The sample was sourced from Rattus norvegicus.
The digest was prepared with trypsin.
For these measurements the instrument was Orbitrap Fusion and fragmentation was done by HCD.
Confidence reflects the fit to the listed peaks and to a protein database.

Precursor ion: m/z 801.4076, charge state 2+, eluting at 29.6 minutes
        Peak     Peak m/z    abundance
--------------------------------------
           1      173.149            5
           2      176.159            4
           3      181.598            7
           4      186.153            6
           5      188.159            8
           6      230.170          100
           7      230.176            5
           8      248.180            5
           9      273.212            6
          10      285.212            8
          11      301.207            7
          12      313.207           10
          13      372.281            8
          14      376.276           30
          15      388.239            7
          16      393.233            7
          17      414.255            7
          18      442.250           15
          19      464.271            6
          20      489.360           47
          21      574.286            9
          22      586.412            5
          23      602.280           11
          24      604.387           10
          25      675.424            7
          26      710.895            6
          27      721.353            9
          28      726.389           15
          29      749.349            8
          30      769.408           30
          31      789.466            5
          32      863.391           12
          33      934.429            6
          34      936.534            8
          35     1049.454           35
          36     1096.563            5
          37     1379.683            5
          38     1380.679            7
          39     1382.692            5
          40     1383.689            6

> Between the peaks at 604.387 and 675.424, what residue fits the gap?
Delta = 71.037; match: alanine (A) (residue mass 71.037).

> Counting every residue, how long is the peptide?
Residue count: 9.

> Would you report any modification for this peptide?
Yes, modified as follows: a TMT 6/10/11-plex tag on the N-terminus, oxidation on M1, carbamidomethylation on C3 and a TMT 6/10/11-plex tag on K9.

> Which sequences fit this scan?
  (tmt)-M(ox)EC(cam)FNADLK(tmt) | 99%

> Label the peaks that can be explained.
230.170 cleaved tag; 376.276 y1; 442.250 b2-CH4SO; 489.360 y2; 602.280 b3-CH4SO; 604.387 y3; 675.424 y4; 749.349 b4-CH4SO; 769.408 parent-CH4SO^2; 789.466 y5; 863.391 b5-CH4SO; 934.429 b6-CH4SO; 936.534 y6; 1049.454 b7-CH4SO; 1096.563 y7

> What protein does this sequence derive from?
Sorting nexin-30 (Snx30, A0A0G2JUF2), residues 379 to 387.

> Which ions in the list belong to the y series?
y1, y2, y3, y4, y5, y6 and y7.